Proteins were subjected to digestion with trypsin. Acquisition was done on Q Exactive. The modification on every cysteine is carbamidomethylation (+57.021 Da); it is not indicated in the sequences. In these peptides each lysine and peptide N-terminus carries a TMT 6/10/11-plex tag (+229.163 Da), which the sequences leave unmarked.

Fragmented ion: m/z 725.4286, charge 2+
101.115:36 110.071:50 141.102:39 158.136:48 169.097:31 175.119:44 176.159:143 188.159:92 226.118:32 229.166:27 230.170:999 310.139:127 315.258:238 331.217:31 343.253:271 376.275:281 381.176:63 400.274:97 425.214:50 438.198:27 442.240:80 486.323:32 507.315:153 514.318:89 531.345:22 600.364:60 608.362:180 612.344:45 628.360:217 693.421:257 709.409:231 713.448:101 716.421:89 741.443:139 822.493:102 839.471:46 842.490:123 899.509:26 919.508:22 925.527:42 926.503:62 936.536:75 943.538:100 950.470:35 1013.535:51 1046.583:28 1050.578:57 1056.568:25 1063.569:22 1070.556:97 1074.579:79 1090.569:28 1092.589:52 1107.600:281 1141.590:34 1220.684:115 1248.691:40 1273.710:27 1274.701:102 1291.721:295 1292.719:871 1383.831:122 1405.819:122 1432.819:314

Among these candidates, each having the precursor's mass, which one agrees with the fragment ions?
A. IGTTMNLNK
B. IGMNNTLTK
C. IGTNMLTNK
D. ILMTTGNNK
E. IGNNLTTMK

IGNNLTTMK, option E. Totals of matched b and y ions: 6 for A, 6 for B, 6 for C, 4 for D and 16 for E.

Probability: 99%
Explained peaks: y1+ +K = 376.275, y2+ +M = 507.315, y3+ +T = 608.362, y4+ +T = 709.409, y5+ +L = 822.493, y6+ +N = 936.536, y7+ +N = 1050.578, y8+ +G = 1107.600, b1+ +I = 343.253, b2+ +G = 400.274, b3+ +N = 514.318, b4+ +N = 628.360, b5+ +L = 741.443, b6+ +T = 842.490, b7+ +T = 943.538, b8+ +M = 1074.579, y6-NH3+ = 919.508, y8-NH3+ = 1090.569, b7-H2O+ = 925.527, b7-NH3+ = 926.503, b8-H2O+ = 1056.568, a1+ = 315.258, a3+ = 486.323, a4+ = 600.364, a5+ = 713.448, a8+ = 1046.583, parent-H2O++ = 716.421, intact tag = 230.170